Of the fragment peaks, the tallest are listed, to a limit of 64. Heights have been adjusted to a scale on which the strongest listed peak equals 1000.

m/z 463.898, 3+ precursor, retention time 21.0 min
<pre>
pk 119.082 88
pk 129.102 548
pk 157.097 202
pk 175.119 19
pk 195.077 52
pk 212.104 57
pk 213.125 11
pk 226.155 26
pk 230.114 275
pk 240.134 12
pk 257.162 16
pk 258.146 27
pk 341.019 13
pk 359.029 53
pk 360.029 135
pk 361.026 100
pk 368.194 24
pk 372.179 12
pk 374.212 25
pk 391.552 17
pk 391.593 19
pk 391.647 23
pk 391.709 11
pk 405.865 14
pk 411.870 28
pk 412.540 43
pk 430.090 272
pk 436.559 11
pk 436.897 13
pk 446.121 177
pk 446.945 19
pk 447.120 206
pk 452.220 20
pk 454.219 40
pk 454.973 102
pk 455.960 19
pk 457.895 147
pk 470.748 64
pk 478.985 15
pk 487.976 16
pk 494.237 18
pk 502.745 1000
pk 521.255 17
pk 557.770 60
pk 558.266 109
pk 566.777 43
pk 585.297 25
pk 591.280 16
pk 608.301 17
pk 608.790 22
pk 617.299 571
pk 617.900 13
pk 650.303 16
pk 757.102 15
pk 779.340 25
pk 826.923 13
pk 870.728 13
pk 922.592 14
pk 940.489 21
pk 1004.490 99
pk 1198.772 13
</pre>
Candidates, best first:
* GVTQPKEEM[Oxidation]AQR [high]
PTMs: oxidation on M9; Intensity explained: 69%; Bonds covered: 8 of 11; Residues the ladder does not order: G1-V2, A10-Q11
Assigned peaks: 175.119 (y1); 374.212 (y3); 521.255 (y4); 779.340 (y6); 454.219 (y7++); 1004.490 (y8); 502.745 (y8++); 566.777 (y9++); 617.299 (y10++); 411.870 (y10+++); 157.097 (b2); 258.146 (b3); 940.489 (y8-CH4SO); 470.748 (y8-CH4SO++); 494.237 (y8-NH3++); 557.770 (y9-H2O++); 558.266 (y9-NH3++); 585.297 (y10-CH4SO++); 608.301 (y10-H2O++); 608.790 (y10-NH3++); 240.134 (b3-H2O); 368.194 (b4-H2O); 129.102 (a2); 457.895 (parent-H2O+++); 212.104 (internal TQ-H2O); 226.155 (internal PK); 230.114 (internal TQ)

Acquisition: This one is from Homo sapiens. enzyme=trypsin. Fragmentation type: HCD.